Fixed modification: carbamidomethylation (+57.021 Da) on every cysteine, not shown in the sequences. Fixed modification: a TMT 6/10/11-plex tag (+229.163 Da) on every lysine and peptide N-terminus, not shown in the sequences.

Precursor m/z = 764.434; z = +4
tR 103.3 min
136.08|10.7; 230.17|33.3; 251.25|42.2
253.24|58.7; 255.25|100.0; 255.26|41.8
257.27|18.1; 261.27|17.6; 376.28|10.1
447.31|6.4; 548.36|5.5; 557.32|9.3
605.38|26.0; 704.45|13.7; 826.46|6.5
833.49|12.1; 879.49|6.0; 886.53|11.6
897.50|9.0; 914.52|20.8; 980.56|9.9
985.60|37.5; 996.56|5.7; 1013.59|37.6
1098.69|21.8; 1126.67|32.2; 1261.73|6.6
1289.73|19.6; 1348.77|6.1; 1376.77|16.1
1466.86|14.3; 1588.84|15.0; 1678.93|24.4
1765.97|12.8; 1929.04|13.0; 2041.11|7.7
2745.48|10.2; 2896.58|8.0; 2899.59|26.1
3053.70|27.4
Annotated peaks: 136.08 [immonium Y], 230.17 [tag ion], 376.28 [y1], 447.31 [y2], 548.36 [y3], 557.32 [b3-NH3], 605.38 [y4], 704.45 [y5], 826.46 [b6-NH3], 833.49 [y6], 886.53 [a7], 897.50 [b7-NH3], 914.52 [b7], 980.56 [y7], 985.60 [a8], 996.56 [b8-NH3], 1013.59 [b8], 1098.69 [a9], 1126.67 [b9], 1289.73 [b10], 1348.77 [a11], 1376.77 [b11], 1466.86 [y9], 1588.84 [b13], 1678.93 [y11], 1765.97 [y12], 1929.04 [y13]
Possible sequences:
  TSRPATAVIYSPDEKFEVGTAK | very strong, 99%
Elemental formula: C129[13C]12H227N30[15N]3O41 | Monoisotopic mass: 3053.7006 Da | Bond coverage: 13 of 21 | Measured neutral mass: 3053.707 Da | Order taken from the database: T1-A7, P12-D13, E14-K15

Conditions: The sample analysed here came from Cyprinodon variegatus. The sample: run type: fraction series; material: liver; sex: male; TMT mix: 5 ethinyl estradiol 100 ng/L pools and 5 solvent control (DMSO) pools; time: 7 days exposure. Proteolysis: trypsin. Instrument: LTQ Orbitrap Elite.